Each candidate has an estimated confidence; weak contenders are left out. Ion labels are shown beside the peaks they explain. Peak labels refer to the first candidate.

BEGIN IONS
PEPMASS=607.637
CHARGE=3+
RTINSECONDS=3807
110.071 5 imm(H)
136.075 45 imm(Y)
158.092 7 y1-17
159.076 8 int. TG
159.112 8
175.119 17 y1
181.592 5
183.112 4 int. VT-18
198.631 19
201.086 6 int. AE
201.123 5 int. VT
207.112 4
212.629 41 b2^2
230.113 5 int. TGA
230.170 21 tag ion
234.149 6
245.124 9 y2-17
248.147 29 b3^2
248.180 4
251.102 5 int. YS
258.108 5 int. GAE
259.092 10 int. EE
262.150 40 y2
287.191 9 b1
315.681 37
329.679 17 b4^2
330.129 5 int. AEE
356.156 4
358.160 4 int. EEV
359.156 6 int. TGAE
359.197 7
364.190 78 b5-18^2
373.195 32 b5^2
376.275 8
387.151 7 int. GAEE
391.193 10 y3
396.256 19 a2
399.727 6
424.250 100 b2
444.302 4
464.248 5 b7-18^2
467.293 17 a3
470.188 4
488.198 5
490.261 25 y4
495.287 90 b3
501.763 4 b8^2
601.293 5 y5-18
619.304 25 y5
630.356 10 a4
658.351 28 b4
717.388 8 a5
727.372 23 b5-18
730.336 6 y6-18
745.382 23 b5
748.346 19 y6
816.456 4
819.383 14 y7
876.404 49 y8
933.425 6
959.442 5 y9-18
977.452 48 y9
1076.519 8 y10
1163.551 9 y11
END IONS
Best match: (+229.16)-GHAYSVTGAEEVESR, 99%
Chemical formula: C74[13C]4H122N21[15N]O28; Theoretical neutral mass: 1819.8903 Da; Intensity explained: 88%; Bond coverage: 14 of 14; Residues the ladder does not order: none

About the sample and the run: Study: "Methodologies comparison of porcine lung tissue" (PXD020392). Sample species: Sus scrofa domesticus. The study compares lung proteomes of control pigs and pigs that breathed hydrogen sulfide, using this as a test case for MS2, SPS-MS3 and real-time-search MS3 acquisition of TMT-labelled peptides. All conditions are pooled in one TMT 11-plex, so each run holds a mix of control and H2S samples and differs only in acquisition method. The sample: material: lung tissue; tmt mix: control and hydrogen sulfide inhalation lung samples; fraction: fraction 4. Proteins were digested with trypsin. For these measurements the instrument was Orbitrap Fusion Lumos and fragmentation was done by HCD.